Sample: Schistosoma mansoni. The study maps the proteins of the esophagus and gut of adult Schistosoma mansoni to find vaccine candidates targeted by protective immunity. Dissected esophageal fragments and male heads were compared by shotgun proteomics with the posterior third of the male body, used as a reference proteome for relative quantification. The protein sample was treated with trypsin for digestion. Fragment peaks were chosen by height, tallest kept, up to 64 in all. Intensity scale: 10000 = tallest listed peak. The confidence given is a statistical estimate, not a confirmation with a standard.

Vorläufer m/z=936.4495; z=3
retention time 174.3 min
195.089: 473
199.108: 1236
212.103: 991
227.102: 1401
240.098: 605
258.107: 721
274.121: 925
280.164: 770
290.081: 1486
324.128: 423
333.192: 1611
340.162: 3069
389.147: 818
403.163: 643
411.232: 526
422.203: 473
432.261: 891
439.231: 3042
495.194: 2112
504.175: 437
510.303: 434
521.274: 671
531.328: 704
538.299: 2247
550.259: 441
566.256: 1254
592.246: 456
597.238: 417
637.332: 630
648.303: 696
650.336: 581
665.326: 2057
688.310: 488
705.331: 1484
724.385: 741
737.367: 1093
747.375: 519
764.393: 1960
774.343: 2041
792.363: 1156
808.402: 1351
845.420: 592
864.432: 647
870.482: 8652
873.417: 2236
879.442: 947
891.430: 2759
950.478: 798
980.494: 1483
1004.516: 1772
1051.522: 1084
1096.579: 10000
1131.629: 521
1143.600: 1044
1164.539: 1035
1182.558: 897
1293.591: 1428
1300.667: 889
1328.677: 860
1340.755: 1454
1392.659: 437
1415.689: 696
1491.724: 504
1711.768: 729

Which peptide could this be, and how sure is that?
GHEGNPLSVLC[Carbamidomethyl]EVDGFPEPNQVVWK (prob. 0.99)

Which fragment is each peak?
y9 1096.579
y7 870.482
internal PNQ 340.162
internal PNQV 439.231
b9 891.430
internal PNQVV 538.299
b9-H2O 873.417
b5 495.194
internal PEPNQV 665.326
b10 1004.516
y2 333.192
internal C[Carbamidomethyl]E 290.081
b7 705.331
b12 1293.591
internal PE 227.102
internal PEPNQ 566.256
internal PE-CO 199.108
b8 792.363
b11 1164.539
internal NP 212.103
internal LC[Carbamidomethyl] 274.121
y3 432.261
y11 1300.667
internal C[Carbamidomethyl]EV 389.147
b16 1711.768
y4 531.328
y12 1415.689
internal LC[Carbamidomethyl]E 403.163
b7-NH3 688.310
b2 195.089
b6 592.246
internal C[Carbamidomethyl]EVD 504.175
b13 1392.659
b3 324.128